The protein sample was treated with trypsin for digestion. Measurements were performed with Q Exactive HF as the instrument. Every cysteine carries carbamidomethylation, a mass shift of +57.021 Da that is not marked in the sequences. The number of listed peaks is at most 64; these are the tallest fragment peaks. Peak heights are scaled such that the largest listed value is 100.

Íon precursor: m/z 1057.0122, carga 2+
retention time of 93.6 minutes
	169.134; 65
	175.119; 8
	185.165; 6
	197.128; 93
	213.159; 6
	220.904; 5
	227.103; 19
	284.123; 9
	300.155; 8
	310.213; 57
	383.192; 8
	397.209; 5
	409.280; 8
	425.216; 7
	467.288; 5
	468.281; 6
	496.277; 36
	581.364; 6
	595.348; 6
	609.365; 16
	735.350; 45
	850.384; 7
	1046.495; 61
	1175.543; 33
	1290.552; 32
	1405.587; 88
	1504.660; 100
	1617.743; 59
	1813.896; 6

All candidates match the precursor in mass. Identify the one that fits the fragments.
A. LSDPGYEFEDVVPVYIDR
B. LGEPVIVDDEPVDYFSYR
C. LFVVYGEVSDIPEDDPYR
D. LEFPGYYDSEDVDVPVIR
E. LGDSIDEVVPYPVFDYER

B fits best.

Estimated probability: 0.99
Fragment matches: int. PV-CO 169.134, y1 175.119, int. VI-CO 185.165, int. PV 197.128, int. VI 213.159, int. EP 227.103, int. GEP 284.123, b3 300.155, int. PVI 310.213, int. GEPV 383.192, b4 397.209, int. PVIV 409.280, y3 425.216, a5 468.281, b5 496.277, a6 581.364, b6 609.365, y5 735.350, y6 850.384, y8 1046.495, y9 1175.543, y10 1290.552, y11 1405.587, y12 1504.660, y13 1617.743, y15 1813.896